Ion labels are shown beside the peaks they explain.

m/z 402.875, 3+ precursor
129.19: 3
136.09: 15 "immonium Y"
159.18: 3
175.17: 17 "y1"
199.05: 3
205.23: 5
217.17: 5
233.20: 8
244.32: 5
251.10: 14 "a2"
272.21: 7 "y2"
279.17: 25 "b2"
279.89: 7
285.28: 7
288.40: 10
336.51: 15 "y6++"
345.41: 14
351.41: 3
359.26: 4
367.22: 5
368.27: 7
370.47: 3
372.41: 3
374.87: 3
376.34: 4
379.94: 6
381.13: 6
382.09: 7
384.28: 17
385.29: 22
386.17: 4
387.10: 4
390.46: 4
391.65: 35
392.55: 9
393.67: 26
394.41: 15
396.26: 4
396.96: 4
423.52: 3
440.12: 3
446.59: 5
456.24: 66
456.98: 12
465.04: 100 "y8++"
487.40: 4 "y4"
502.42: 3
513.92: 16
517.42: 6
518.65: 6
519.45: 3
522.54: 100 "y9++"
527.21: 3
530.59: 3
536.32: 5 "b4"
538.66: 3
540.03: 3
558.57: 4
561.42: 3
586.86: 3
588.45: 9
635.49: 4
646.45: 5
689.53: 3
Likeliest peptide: YDQELASKPR [0.98]
Elemental formula: C52H83N15O18 | Calculated mass: 1205.6041 Da | Stretches of unproven order: Q3-E4, L5-A6, S7-K8

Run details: The study covers Bathymodiolus thermophilus and Bathymodiolus azoricus. The sample: material: gill tissue. Cleaved with trypsin. Fragment m/z values are accurate only to about 0.5.